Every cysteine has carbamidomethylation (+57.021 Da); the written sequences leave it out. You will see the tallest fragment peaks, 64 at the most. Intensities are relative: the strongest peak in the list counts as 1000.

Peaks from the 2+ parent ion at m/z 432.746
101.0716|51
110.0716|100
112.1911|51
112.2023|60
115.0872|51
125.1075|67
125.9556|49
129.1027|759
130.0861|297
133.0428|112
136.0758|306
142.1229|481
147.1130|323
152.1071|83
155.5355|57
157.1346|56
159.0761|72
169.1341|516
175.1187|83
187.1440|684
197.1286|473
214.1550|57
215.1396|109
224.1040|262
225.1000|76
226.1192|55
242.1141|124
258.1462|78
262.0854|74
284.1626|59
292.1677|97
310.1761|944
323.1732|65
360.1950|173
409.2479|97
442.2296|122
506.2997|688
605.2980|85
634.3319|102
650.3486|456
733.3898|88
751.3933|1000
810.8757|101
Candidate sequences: {"ITGSPVYK": 0.99}
Modifications: none
Theoretical neutral mass: 863.4753 Da
Intensity explained: 73%
Cleavages seen: 6 of 7
From protein: OmpA protein (TPE_0484, S5ZSC2)
Protein positions: 734-741
Neutral mass: 863.477 Da
Order not shown by the fragments: G3-S4
Labelled peaks:
101.0716|51 [unassigned]
110.0716|100 [unassigned]
112.1911|51 [unassigned]
112.2023|60 [unassigned]
115.0872|51 [unassigned]
125.1075|67 [unassigned]
125.9556|49 [unassigned]
129.1027|759 [y1-H2O]
130.0861|297 [y1-NH3]
133.0428|112 [unassigned]
136.0758|306 [Y immonium]
142.1229|481 [unassigned]
147.1130|323 [y1]
152.1071|83 [unassigned]
155.5355|57 [unassigned]
157.1346|56 [unassigned]
159.0761|72 [TG internal]
169.1341|516 [unassigned]
175.1187|83 [unassigned]
187.1440|684 [a2]
197.1286|473 [b2-H2O]
214.1550|57 [unassigned]
215.1396|109 [b2]
224.1040|262 [GSP-H2O internal]
225.1000|76 [unassigned]
226.1192|55 [unassigned]
242.1141|124 [GSP internal]
258.1462|78 [unassigned]
262.0854|74 [unassigned]
284.1626|59 [SPV internal]
292.1677|97 [y2-H2O]
310.1761|944 [y2]
323.1732|65 [unassigned]
360.1950|173 [PVY internal]
409.2479|97 [y3]
442.2296|122 [unassigned]
506.2997|688 [y4]
605.2980|85 [unassigned]
634.3319|102 [unassigned]
650.3486|456 [y6]
733.3898|88 [y7-H2O]
751.3933|1000 [y7]
810.8757|101 [unassigned]

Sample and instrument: The sample: organism: Treponema pedis; material: cell pellet. Digestion enzyme: trypsin. MS/MS acquired on Q Exactive.